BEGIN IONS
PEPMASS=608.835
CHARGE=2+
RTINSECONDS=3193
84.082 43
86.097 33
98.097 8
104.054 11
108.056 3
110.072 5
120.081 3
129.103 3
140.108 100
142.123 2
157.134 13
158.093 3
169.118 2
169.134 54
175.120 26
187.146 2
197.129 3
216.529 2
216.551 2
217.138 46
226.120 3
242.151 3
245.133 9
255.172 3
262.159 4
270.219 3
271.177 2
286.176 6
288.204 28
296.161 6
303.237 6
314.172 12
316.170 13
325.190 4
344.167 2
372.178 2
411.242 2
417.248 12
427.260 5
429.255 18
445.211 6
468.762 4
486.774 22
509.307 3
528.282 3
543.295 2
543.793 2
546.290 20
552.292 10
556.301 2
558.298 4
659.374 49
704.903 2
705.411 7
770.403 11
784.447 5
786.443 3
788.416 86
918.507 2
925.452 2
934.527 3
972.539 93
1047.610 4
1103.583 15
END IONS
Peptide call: LMK(prop)ELEEIR (90%)
Modifications: propionylation on K3
Formula: C53H93N13O17S
Explained intensity: 64%
Backbone bonds with an ion: 8 of 8
Observed mass: 1215.655 Da
Peak assignments:
86.10 immonium L/I
104.05 immonium M
158.09 y(1)-NH3
175.12 y(1)
217.14 a(2)
245.13 b(2)
271.18 y(2)-NH3
286.18 int K(prop)E-CO
288.20 y(2)
296.16 int K(prop)E-H2O
314.17 int K(prop)E
316.17 int MK(prop)
372.18 int ELE
411.24 b(3)-H2O
417.25 y(3)
427.26 int K(prop)EL
429.26 b(3)
445.21 int MK(prop)E
486.77 y(7)^2
528.28 y(4)-H2O
546.29 y(4)
552.29 y(8)^2
556.30 int K(prop)ELE
558.30 b(4)
659.37 y(5)
770.40 y(6)-H2O
788.42 y(6)
972.54 y(7)
1103.58 y(8)

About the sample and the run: The sample analysed here came from Homo sapiens. Cleaved with trypsin. Spectra were acquired by HCD fragmentation; the instrument was Q Exactive HF.